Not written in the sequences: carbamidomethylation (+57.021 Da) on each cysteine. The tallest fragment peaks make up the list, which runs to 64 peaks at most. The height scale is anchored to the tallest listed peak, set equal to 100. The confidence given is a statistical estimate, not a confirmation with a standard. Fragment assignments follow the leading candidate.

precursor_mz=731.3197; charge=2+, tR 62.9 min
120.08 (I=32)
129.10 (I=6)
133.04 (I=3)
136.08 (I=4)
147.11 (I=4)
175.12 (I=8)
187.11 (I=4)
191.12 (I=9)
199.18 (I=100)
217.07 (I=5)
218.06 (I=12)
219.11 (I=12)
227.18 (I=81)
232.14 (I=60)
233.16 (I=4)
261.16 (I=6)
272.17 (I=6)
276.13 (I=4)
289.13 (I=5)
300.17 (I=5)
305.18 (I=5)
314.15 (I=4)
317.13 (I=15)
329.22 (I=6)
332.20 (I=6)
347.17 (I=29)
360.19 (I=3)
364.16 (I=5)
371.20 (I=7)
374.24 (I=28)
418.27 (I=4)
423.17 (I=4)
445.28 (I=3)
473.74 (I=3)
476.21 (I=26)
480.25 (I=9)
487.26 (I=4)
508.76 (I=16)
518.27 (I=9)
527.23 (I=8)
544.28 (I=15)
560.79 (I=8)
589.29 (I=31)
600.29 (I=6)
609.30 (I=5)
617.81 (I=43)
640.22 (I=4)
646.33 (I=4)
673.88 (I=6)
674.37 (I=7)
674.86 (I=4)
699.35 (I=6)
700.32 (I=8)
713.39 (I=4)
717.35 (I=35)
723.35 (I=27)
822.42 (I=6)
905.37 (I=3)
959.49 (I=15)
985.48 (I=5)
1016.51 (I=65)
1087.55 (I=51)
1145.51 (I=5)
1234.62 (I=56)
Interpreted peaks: 129.10 y1-H2O; 133.04 a1; 136.08 immonium Y; 147.11 y1; 187.11 y2-NH3; 218.06 b2; 289.13 a3; 317.13 b3; 364.16 y3; 527.23 y4; 640.22 b5; 723.35 y6; 822.42 y7; 985.48 y8; 1145.51 y9
Match: CGVCYVPVYCGK - fairly confident
Modified residues: only the fixed ones | Chemical formula: C63H96N16O18S3 | Calculated monoisotopic mass: 1460.6251 Da | Error: -0.1 ppm | Backbone bonds with an ion: 8 of 11 | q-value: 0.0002 | Species: Phaffia rhodozyma | Precursor neutral mass: 1460.625 Da | Order not shown by the fragments: C1-G2, P7-V8, C10-G11

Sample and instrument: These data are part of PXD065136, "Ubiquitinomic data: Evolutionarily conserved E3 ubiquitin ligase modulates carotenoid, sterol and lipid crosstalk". Species of origin: Phaffia rhodozyma. Experimental condition: strain: CBS 6938; genotype: wild type; material: cells; time: 12 h culture; extract: K-ε-GG ubiquitin remnant peptide enrichment. For digestion, trypsin was used. Spectra were acquired by HCD fragmentation; the instrument was Q Exactive HF-X.